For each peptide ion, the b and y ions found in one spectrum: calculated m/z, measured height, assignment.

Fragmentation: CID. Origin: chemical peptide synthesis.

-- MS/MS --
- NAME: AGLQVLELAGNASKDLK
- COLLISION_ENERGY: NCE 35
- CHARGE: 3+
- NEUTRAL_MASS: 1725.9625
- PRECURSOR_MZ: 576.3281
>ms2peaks
188.116: 1 "y3(2+)"
242.150: 11 "b3"
252.163: 1 "y4(2+)"
260.197: 6 "y2"
331.198: 1 "y6(2+)"
370.208: 6 "b4"
375.224: 1 "y3"
388.219: 1 "y7(2+)"
416.730: 3 "y8(2+)"
452.248: 9 "y9(2+)"
469.277: 10 "b5"
508.790: 8 "y10(2+)"
582.361: 1 "b6"
590.351: 1 "y5"
629.854: 37 "y12(2+)"
661.388: 1 "y6"
676.880: 1 "b14(2+)"
679.388: 86 "y13(2+)"
711.404: 3 "b7"
734.394: 18 "b15(2+)"
743.417: 100 "y14(2+)"
775.431: 1 "y7"
799.959: 27 "y15(2+)"
824.488: 2 "b8"
828.470: 32 "y16(2+)"
832.452: 1 "y8"
895.525: 1 "b9"
903.489: 1 "y9"
952.546: 1 "b10"
1016.573: 1 "y10"
1066.589: 1 "b11"
1137.626: 1 "b12"
1145.616: 1 "y11"
1224.658: 1 "b13"
1352.753: 1 "b14"
1357.769: 1 "y13"

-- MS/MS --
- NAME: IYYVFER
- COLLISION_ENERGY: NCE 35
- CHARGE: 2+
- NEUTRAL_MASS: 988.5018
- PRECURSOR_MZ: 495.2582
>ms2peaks
175.119: 1 "y1"
277.155: 29 "b2"
304.162: 2 "y2"
357.184: 1 "y5(2+)"
438.716: 1 "y6(2+)"
440.218: 10 "b3"
451.230: 13 "y3"
539.286: 7 "b4"
550.298: 14 "y4"
686.355: 1 "b5"
713.362: 100 "y5"
815.397: 2 "b6"
876.425: 5 "y6"

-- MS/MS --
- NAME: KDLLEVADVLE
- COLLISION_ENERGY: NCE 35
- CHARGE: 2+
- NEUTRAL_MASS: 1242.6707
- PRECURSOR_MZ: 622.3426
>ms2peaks
244.129: 1 "b2"
261.145: 32 "y2"
300.174: 1 "b5(2+)"
349.708: 1 "b6(2+)"
357.213: 3 "b3"
360.213: 3 "y3"
385.226: 2 "b7(2+)"
442.740: 2 "b8(2+)"
470.297: 15 "b4"
475.240: 9 "y4"
492.274: 31 "b9(2+)"
546.277: 23 "y5"
548.816: 51 "b10(2+)"
599.340: 42 "b5"
645.345: 26 "y6"
698.408: 41 "b6"
769.445: 21 "b7"
774.388: 11 "y7"
884.472: 15 "b8"
887.472: 2 "y8"
983.541: 100 "b9"
1000.556: 1 "y9"
1096.625: 52 "b10"
1115.583: 1 "y10"

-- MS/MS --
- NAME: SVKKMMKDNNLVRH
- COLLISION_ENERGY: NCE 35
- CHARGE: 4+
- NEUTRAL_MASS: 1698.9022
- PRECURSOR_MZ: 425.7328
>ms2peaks
137.754: 1 "y3(3+)"
148.437: 1 "b4(3+)"
156.077: 14 "y1"
158.105: 1 "b3(2+)"
175.448: 2 "y4(3+)"
187.108: 8 "b2"
192.118: 1 "b5(3+)"
206.127: 2 "y3(2+)"
213.463: 1 "y5(3+)"
222.152: 1 "b4(2+)"
262.669: 7 "y4(2+)"
312.178: 19 "y2"
315.203: 3 "b3"
353.193: 3 "b6(2+)"
354.853: 2 "b9(3+)"
376.198: 6 "y9(3+)"
376.712: 9 "y6(2+)"
411.246: 100 "y3"
417.240: 98 "b7(2+)"
419.878: 10 "y10(3+)"
430.562: 1 "b11(3+)"
434.225: 1 "y7(2+)"
443.298: 7 "b4"
462.576: 5 "y11(3+)"
463.584: 4 "b12(3+)"
474.754: 6 "b8(2+)"
498.273: 7 "y8(2+)"
505.275: 61 "y12(3+)"
515.618: 77 "b13(3+)"
524.330: 16 "y4"
531.775: 14 "b9(2+)"
538.297: 14 "y13(3+)"
563.793: 8 "y9(2+)"
574.338: 4 "b5"
588.797: 43 "b10(2+)"
629.313: 6 "y10(2+)"
638.373: 3 "y5"
645.339: 6 "b11(2+)"
693.361: 6 "y11(2+)"
694.873: 5 "b12(2+)"
705.379: 2 "b6"
752.416: 1 "y6"
757.408: 1 "y12(2+)"
833.474: 1 "b7"
867.443: 1 "y7"
948.501: 1 "b8"
995.538: 1 "y8"
1062.543: 1 "b9"
1126.579: 1 "y9"